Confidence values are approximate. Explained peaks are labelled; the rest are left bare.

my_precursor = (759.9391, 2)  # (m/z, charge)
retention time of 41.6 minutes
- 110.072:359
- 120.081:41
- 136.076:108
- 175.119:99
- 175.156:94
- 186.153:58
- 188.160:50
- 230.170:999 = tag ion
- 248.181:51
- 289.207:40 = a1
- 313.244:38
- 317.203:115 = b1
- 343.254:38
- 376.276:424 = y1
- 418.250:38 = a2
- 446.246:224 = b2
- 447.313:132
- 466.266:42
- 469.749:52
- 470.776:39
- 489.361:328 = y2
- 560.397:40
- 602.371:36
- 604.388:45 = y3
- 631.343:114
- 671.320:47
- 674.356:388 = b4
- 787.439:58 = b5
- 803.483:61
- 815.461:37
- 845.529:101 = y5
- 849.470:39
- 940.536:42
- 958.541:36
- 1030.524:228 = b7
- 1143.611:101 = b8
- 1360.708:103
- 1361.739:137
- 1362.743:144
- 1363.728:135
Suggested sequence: (+229.16)-SELDLQDIK(+229.16) (almost certain, 99%)
Calculated monoisotopic mass: 1517.8707 Da
Matched intensity: 59%
Backbone bonds with an ion: 7 of 8
Source protein: Annexin (anxa3b, A8E5E5)
Species: Danio rerio
Measured neutral mass: 1517.864 Da

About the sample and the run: This one is from Danio rerio. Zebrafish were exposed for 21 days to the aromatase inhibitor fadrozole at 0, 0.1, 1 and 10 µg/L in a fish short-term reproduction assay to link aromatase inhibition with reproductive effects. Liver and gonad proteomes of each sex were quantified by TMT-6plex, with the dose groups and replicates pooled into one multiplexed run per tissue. Proteolysis was carried out with trypsin. Mass spectrometer used: Q Exactive.